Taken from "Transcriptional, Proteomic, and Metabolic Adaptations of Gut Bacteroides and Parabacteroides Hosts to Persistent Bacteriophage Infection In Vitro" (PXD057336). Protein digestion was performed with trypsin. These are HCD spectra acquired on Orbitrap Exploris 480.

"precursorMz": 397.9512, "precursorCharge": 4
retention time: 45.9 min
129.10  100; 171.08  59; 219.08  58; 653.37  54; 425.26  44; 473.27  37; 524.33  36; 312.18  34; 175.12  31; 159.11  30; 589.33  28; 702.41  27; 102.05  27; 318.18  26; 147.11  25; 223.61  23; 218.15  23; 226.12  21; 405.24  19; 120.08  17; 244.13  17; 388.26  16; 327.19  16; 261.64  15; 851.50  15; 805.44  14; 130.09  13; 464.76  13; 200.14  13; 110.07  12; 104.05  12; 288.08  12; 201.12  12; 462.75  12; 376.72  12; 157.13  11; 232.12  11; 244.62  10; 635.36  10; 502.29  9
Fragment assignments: 102.05 -> imm(E), 110.07 -> imm(H), 175.12 -> y1+, 288.08 -> int DDG, 312.18 -> y2+, 318.18 -> y5-H2O++, 327.19 -> y5++, 376.72 -> y6++, 405.24 -> y7++, 425.26 -> y3+, 462.75 -> y8++, 524.33 -> y4+, 635.36 -> y5-H2O+, 653.37 -> y5+
Peptide candidates:
- NQHGIDDGVEVLHR (prob. 0.99)
Mods: none; Theoretical neutral mass: 1587.7754 Da; Cleavages seen: 8 of 13; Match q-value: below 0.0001; Observed mass: 1587.776 Da; Stretches of unproven order: N1-D6
Likely co-fragmented peptide: DMDKLSNGLAK (3+, m/z 397.87): 147.11 -> y1+, 218.15 -> y2+, 388.26 -> y4+, 502.29 -> y5+, 589.33 -> y6+, 702.41 -> y7+